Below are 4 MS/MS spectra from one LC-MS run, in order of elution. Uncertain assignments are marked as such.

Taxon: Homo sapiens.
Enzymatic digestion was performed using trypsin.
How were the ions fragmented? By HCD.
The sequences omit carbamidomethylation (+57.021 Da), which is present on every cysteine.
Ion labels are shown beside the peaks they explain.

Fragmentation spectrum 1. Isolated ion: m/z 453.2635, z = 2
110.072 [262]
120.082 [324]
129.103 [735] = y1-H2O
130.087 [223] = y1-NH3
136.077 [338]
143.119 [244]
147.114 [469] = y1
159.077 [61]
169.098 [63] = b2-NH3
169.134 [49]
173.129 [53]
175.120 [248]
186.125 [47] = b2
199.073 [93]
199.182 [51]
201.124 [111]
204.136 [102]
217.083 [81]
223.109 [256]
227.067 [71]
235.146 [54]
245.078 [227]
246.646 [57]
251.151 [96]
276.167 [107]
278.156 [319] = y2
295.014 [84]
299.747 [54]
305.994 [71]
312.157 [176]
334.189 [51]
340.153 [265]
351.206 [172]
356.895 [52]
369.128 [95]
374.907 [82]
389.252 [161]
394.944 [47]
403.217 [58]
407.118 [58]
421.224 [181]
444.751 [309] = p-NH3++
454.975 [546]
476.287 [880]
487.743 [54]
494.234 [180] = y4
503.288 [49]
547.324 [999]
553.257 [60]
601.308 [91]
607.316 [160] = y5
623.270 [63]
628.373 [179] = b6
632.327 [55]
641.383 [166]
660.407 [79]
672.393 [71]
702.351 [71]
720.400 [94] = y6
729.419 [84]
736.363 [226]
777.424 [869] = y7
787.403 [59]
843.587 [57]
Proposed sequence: KGLLSEMK
Estimated confidence: very strong, 99%

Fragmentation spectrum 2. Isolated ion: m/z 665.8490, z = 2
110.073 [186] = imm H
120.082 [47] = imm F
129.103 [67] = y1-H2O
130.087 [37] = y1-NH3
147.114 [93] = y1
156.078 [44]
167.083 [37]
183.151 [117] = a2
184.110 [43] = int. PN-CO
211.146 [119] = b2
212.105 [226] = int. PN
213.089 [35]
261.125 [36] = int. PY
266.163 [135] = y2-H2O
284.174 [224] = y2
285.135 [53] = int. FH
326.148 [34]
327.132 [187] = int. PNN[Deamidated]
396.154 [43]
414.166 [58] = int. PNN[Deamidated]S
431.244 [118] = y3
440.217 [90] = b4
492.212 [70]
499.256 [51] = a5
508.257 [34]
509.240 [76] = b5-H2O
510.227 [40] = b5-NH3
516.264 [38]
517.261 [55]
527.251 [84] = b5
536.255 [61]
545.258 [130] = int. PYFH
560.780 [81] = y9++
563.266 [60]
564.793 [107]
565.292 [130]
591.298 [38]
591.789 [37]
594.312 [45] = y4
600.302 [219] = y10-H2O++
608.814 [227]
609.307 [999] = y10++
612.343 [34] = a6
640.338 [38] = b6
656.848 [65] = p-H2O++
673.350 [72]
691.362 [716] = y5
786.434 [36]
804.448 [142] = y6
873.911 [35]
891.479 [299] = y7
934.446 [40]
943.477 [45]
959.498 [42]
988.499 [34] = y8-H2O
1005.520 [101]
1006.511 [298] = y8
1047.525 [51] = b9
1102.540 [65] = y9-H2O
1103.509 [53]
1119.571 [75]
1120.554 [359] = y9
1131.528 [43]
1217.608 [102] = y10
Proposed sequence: IPNN[Deamidated]SLPYFHK
Estimated confidence: weak, 60%
Other possibilities: IPN[Deamidated]NSLPYFHK (weak, 40%)

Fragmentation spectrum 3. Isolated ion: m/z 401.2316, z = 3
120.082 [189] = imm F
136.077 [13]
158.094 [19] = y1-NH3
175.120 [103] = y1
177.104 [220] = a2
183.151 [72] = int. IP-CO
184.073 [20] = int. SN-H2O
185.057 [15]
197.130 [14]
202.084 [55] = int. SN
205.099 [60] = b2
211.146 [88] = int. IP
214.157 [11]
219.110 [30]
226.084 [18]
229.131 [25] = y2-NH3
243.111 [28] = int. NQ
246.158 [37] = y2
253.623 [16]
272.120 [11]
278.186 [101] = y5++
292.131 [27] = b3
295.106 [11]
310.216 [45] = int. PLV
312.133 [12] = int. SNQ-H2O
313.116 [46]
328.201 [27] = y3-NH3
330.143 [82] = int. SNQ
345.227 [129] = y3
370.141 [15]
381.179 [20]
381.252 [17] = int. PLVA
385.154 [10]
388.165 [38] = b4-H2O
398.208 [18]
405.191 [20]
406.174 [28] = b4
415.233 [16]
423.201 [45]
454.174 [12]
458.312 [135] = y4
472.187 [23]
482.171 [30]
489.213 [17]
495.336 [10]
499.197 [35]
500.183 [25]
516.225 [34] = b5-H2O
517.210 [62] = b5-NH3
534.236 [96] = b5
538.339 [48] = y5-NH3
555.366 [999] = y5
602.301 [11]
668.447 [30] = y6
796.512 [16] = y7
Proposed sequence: GFSNQIPLVAR
Estimated confidence: very strong, 99%

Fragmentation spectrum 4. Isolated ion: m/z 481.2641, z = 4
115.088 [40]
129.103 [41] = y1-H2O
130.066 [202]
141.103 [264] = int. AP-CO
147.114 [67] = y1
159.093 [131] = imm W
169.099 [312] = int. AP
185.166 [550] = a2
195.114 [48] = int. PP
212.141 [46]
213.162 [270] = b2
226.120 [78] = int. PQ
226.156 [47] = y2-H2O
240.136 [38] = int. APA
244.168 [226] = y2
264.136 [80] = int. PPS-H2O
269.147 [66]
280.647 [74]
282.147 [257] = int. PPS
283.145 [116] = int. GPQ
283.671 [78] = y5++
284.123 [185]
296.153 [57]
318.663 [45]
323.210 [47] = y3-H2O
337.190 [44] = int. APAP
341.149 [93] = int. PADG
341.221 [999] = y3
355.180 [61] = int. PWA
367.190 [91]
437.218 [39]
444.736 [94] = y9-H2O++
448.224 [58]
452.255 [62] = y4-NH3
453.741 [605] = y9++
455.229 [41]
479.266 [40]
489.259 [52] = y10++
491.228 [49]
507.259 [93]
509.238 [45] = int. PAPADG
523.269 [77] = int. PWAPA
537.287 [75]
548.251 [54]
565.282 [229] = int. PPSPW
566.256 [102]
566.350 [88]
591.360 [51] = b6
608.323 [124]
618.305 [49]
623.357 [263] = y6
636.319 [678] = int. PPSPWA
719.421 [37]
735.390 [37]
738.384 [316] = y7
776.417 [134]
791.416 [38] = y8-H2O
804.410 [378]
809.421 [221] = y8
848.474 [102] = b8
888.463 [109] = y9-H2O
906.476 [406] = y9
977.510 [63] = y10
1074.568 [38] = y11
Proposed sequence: VLPPSPWAPAPADGPQPPK
Estimated confidence: very strong, 99%